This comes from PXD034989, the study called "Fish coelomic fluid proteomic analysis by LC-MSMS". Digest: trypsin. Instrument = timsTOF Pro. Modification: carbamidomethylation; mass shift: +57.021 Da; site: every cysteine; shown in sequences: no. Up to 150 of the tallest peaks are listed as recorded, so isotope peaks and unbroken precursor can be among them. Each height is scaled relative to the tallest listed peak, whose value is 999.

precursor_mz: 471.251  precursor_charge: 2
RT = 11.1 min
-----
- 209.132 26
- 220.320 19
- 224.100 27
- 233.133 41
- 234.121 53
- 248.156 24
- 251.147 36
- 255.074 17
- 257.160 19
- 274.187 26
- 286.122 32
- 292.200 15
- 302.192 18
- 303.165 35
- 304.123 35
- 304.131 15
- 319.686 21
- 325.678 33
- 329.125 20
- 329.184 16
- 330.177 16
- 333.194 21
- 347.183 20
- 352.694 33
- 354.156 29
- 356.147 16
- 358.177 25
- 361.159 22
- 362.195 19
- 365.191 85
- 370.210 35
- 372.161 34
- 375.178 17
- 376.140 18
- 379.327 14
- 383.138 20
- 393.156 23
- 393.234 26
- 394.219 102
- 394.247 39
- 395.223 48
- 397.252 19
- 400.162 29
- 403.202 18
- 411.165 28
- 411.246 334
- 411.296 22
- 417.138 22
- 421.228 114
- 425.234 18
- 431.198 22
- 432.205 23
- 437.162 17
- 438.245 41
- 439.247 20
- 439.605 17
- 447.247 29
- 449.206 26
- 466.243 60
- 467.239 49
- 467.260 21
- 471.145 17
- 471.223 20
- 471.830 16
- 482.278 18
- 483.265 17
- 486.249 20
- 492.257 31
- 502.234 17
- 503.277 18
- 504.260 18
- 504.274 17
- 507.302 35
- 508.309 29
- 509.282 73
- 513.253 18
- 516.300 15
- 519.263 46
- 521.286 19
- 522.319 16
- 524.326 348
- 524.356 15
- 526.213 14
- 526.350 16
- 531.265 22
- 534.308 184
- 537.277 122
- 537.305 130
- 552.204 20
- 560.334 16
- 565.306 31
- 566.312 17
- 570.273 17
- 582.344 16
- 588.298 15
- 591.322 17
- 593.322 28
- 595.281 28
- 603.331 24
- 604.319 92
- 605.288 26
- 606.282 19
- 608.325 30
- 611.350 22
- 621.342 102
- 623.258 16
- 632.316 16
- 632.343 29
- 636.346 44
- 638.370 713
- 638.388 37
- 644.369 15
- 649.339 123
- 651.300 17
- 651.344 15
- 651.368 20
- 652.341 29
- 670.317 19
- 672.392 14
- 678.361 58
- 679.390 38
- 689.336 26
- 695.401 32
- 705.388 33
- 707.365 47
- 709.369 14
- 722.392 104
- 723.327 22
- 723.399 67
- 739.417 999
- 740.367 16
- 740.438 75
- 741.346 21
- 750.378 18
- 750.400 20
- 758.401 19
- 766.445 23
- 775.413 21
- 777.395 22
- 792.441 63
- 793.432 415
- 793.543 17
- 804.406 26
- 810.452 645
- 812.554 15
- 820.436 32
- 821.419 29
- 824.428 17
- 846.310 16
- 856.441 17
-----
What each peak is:
739.417: y6
638.370: y5
810.452: y7
793.432: y7-NH3
524.326: y4
411.246: y3
722.392: y6-NH3
621.342: y5-NH3
394.219: y3-NH3
365.191: int NLH
723.399: y6-NH3 M+1
792.441: y7-H2O
395.223: y3-NH3 M+1
251.147: int LH
370.210: y6++
507.302: y4-NH3
286.122: b3-H2O
400.162: b4-H2O
274.187: y2
393.234: y3-H2O
531.265: b5
319.686: y5++
257.160: y2-NH3
513.253: b5-H2O
651.300: b6-NH3
304.131: b3
Candidate peptides:
  MATNLHVR 99%
Formula: C39H68N14O11S; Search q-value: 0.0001; Observed mass: 940.487 Da; Order taken from the database: V7-R8